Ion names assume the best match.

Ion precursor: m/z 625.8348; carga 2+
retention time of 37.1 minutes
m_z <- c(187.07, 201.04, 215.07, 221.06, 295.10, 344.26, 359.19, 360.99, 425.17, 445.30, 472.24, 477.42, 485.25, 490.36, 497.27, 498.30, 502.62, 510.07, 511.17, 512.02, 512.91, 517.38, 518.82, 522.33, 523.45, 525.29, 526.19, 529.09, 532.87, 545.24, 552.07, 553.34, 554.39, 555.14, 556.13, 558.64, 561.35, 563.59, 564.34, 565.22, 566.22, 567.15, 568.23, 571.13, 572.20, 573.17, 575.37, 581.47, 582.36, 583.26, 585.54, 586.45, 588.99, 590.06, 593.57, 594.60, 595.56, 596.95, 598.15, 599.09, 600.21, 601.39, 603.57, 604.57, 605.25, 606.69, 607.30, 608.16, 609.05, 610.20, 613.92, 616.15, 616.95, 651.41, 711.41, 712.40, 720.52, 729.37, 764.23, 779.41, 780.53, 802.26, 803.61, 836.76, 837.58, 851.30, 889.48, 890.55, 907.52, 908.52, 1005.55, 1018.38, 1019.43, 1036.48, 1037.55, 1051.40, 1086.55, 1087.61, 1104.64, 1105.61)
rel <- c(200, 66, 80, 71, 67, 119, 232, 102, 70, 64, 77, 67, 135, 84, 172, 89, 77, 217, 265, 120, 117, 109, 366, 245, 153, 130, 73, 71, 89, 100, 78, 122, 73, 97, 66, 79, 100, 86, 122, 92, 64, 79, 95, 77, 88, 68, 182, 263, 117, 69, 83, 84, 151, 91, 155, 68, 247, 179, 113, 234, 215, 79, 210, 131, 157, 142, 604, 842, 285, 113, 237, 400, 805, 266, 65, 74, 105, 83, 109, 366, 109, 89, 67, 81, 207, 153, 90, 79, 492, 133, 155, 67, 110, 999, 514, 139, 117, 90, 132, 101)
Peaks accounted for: 359.19 y3, 522.33 y4, 651.41 y5, 779.41 y6, 907.52 y7, 1036.48 y8, 518.82 y8^2, 575.37 y9^2, 215.07 b2, 344.26 b3, 472.24 b4, 729.37 b6, 1005.55 b8, 1104.64 b9, 889.48 y7-H2O, 711.41 b6-H2O, 712.40 b6-NH3, 1086.55 b9-H2O, 187.07 a2, 616.95 p-H2O^2, 780.53 y6 M+1, 908.52 y7 M+1, 1037.55 y8 M+1, 1087.61 b9-H2O M+1, 1105.61 b9 M+1
Putative peptide: TLEQQEYLVK
Confidence in the match: 99%
PTMs: none | Elemental formula: C56H91N13O19 | Monoisotopic mass: 1249.6554 Da | Error: -0.3 ppm | Share of listed intensity explained: 37% | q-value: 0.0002 | Neutral mass: 1249.655 Da

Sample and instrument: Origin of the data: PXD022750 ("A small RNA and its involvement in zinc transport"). Derived from Haloferax volcanii. Sample conditions: strain: H66; genotype: wild type; material: cells; extract: cytosolic fraction; medium: Hv-Ca medium with uracil; time: exponential phase (OD650 0.6-0.74). Digest: trypsin. Instrument: LTQ Orbitrap Velos; fragmentation: CID. MS2 resolution: low (0.5 m/z tolerance).